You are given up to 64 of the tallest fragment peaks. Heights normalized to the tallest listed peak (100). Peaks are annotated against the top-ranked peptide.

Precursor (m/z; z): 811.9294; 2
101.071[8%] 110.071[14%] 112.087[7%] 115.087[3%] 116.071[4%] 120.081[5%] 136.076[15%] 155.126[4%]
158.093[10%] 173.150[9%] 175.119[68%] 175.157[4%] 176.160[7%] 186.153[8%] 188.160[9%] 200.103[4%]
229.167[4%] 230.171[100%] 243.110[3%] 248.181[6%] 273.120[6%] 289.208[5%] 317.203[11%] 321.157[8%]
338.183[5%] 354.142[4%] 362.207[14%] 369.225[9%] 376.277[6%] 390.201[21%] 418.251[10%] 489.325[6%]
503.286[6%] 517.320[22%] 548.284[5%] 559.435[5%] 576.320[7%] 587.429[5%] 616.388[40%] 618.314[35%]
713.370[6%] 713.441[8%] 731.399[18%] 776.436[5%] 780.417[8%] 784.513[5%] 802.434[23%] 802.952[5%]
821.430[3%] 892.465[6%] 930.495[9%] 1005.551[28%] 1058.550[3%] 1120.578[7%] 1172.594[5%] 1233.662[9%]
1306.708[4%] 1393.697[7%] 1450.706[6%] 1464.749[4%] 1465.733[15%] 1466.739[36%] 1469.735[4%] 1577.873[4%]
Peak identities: 175.119 [y1 +R], 338.183 [y2 +Y], 821.430 [y6], 892.465 [y7 +A], 1005.551 [y8 +L], 1120.578 [y9 +D], 1233.662 [y10 +L], 390.201 [b1 +[+229.1629]-C[+57.0215]], 503.286 [b2 +L], 618.314 [b3 +D], 731.399 [b4 +L], 802.434 [b5 +A], 930.495 [b6 +Q], 1058.550 [b7 +Q], 1172.594 [b8 +N], 158.093 [y1-17], 321.157 [y2-17], 548.284 [y4-17], 362.207 [a1], 101.071 [imm. Q], 112.087 [imm. R-17], 136.076 [imm. Y], 230.171 [intact tag]
Putative IDs:
- [+229.1629]-C[+57.0215]LDLAQQNLYR (0.50)
- [+229.1629]-C[+57.0215]LDIAQQNLYR (0.50)

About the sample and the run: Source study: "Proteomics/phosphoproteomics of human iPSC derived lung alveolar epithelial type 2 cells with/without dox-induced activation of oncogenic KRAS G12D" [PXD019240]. Sampled organism(s): Homo sapiens. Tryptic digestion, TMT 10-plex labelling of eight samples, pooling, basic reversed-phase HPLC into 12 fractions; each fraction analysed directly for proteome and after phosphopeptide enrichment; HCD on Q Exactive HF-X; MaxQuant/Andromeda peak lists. Recorded for this sample: strain: iPSC line with NKX2-1 GFP and SFTPC tdTomato reporters; material: iPSC-derived alveolar epithelial type 2 cells; genotype: doxycycline-inducible KRAS G12D in AAVS1; extract: whole proteome; tmt mix: doxycycline vs vehicle. The digesting enzyme was trypsin. Measured on Q Exactive HF-X. The peak lists were processed by MaxQuant, which moves fragments of known charge to their 1+ m/z.